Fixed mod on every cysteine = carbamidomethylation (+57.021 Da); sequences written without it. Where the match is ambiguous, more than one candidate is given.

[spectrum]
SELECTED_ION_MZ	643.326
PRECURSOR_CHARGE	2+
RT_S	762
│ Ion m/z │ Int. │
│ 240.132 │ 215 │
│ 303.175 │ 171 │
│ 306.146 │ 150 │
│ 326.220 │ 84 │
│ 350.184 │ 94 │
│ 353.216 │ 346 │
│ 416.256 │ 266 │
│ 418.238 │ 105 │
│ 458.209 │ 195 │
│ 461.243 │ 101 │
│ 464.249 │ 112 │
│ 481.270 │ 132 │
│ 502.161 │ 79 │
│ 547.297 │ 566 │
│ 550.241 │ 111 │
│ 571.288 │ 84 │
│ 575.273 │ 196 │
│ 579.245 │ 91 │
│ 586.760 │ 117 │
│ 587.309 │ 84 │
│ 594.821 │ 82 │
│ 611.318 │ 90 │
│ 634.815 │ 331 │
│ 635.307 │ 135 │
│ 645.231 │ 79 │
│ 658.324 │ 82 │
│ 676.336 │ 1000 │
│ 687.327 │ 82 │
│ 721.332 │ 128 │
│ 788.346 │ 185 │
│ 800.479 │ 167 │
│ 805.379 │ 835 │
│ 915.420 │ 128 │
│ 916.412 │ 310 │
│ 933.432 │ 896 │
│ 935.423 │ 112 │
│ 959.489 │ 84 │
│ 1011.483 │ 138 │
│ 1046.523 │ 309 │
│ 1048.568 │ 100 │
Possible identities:
  [Glu->pyro-Glu]-EKLQEEMLQR | 70%
Neutral mass: 1284.637 Da
Peak labels:
b2: 240.132
y2: 303.175
b3: 353.216
y3: 416.256
y7-H2O^2: 458.209
b4-NH3: 464.249
b4: 481.270
y4: 547.297
p-NH3^2: 634.815
y5-H2O: 658.324
y5: 676.336
b6-H2O: 721.332
y6-NH3: 788.346
y6: 805.379
y7-H2O: 915.420
y7-NH3: 916.412
y7: 933.432
y8: 1046.523

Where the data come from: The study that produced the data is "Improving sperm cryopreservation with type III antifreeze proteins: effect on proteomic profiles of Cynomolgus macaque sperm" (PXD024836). Conditions of this sample: organism: Macaca fascicularis; material: sperm. For digestion, trypsin was used. Measurements were performed with timsTOF Pro as the instrument.